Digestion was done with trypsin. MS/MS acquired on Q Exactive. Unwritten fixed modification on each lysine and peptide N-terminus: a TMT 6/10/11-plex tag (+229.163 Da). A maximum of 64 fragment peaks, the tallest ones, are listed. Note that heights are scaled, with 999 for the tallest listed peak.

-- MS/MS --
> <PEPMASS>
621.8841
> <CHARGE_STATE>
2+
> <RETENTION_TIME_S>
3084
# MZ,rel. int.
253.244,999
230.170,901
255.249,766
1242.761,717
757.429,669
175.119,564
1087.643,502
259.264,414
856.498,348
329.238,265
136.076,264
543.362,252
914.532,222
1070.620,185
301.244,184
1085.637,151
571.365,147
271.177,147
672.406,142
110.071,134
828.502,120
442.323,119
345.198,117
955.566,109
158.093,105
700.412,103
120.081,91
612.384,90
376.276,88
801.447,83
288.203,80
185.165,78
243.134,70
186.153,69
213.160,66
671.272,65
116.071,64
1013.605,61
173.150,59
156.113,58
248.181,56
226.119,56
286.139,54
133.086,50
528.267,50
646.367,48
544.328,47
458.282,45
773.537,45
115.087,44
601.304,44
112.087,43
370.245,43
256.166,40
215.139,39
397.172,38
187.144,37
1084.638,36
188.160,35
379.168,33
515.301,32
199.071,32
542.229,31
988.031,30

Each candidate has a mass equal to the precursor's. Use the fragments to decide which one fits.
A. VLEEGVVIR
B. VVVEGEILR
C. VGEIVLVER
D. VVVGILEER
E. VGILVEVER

A
The counts of b and y ions that match are 13 for A, 5 for B, 4 for C, 3 for D and 3 for E.

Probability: 0.99
Fragment ions: 112.087 [imm. R-NH3] | 158.093 [y1-NH3] | 175.119 [y1] | 230.170 [whole tag] | 256.166 [internal GVV] | 271.177 [y2-NH3] | 286.139 [internal EGV] | 288.203 [y2] | 301.244 [a1] | 329.238 [b1] | 370.245 [y3-NH3] | 442.323 [b2] | 543.362 [y5] | 571.365 [b3] | 672.406 [y6] | 700.412 [b4] | 757.429 [b5] | 801.447 [y7] | 828.502 [a6] | 856.498 [b6] | 914.532 [y8] | 955.566 [b7] | 1242.761 [precursor]